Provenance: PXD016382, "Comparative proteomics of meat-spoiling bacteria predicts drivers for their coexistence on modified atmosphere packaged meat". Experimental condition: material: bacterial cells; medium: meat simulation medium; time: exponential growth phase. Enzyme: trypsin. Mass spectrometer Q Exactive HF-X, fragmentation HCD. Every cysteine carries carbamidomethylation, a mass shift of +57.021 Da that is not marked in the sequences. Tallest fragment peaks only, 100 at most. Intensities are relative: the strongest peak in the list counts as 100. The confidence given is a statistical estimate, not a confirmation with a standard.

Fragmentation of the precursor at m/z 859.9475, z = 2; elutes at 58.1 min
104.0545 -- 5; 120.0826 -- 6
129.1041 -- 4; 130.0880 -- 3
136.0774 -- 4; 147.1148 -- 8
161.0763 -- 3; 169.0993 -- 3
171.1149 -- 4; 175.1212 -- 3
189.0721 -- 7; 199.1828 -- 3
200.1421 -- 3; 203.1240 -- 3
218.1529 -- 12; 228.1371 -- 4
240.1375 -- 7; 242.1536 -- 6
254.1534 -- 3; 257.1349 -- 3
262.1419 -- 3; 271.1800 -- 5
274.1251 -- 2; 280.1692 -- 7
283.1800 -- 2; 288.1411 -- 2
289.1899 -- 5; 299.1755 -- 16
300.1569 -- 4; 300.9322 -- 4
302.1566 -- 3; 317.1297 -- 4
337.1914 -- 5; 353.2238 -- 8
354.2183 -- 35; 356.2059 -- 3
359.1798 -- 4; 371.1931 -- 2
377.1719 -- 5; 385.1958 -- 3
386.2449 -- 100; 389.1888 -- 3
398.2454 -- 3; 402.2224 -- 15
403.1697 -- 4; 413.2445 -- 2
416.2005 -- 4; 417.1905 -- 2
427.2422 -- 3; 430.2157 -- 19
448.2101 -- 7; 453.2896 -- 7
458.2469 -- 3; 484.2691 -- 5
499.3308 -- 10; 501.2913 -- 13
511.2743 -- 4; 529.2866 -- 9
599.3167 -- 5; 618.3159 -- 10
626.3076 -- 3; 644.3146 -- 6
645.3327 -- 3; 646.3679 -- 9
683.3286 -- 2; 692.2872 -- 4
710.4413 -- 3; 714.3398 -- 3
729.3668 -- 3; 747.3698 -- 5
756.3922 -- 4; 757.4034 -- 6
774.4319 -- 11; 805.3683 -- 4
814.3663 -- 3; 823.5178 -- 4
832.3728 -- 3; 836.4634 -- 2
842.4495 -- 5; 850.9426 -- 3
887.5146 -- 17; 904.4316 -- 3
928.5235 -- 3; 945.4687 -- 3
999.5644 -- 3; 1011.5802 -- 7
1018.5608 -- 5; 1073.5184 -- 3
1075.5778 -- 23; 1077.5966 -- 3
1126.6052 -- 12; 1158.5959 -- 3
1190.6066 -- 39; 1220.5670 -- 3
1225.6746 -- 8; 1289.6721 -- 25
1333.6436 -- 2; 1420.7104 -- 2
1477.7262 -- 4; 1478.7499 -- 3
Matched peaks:
104.0545 → immonium M
129.1041 → y1-H2O
130.0880 → y1-NH3
147.1148 → y1
161.0763 → int(GM-CO)
169.0993 → int(PA)
171.1149 → int(GL)
189.0721 → int(GM)
200.1421 → y2-H2O
218.1529 → y2
228.1371 → int(GLG)
240.1375 → int(PAA)
242.1536 → b3
271.1800 → y3-H2O
288.1411 → int(GMV)
289.1899 → y3
299.1755 → b4
302.1566 → int(LGM)
353.2238 → int(IPAA)
359.1798 → int(GLGM)
386.2449 → y4
389.1888 → int(LQM(ox))
402.2224 → a5
403.1697 → int(GMVD)
430.2157 → b5
499.3308 → y5
501.2913 → a6
511.2743 → b6-H2O
529.2866 → b6
626.3076 → b7-H2O
644.3146 → b7
645.3327 → y12 2+
646.3679 → y6
683.3286 → b8-H2O
757.4034 → y7-NH3
774.4319 → y7
814.3663 → b9-H2O
823.5178 → y8-CH4SO
832.3728 → b9
850.9426 → p-H2O 2+
887.5146 → y8
945.4687 → b10
1011.5802 → y10-CH4SO
1018.5608 → y9
1073.5184 → b11
1075.5778 → y10
1126.6052 → y11-CH4SO
1190.6066 → y11
1220.5670 → b12
1225.6746 → y12-CH4SO
1289.6721 → y12
1333.6436 → b13
1420.7104 → y13
1477.7262 → y14
Peptide matches:
#1 AGLGMVDGMLQM(ox)IPAAK (confidence 99%)
Mods: oxidation on M12 | Elemental formula: C73H127N19O22S3 | Precursor mass error: +13.9 ppm | Explained intensity: 71% | Bond coverage: 14 of 16 | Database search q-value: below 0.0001 | Measured neutral mass: 1717.880 Da | Order taken from the database: A1-L3